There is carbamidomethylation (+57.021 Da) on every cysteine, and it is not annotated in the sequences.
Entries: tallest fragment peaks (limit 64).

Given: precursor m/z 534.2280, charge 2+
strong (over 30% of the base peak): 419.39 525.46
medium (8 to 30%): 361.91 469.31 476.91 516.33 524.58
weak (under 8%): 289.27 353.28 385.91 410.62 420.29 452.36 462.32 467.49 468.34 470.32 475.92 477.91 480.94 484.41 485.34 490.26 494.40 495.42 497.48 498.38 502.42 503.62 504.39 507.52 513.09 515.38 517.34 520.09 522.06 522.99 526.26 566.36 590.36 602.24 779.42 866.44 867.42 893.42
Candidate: DDDRNYGGR (99%)
Molecular formula: C41H62N16O18
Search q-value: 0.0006
Measured neutral mass: 1066.441 Da
Order taken from the database: Y6-R9
Ion assignments:
* 361.91 = y6(2+)
* 419.39 = y7(2+)
* 452.36 = y4
* 476.91 = y8(2+)
* 485.34 = b4-NH3
* 525.46 = precursor-H2O(2+)
* 566.36 = y5

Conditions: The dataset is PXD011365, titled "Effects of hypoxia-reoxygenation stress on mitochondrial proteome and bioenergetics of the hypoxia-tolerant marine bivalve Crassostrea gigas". The sample derives from Magallana gigas. Sample conditions: material: gill mitochondria; extract: phosphoprotein-enriched mitochondrial proteins. Enzyme: trypsin. Fragments were measured at unit resolution, so match them within 0.5 m/z.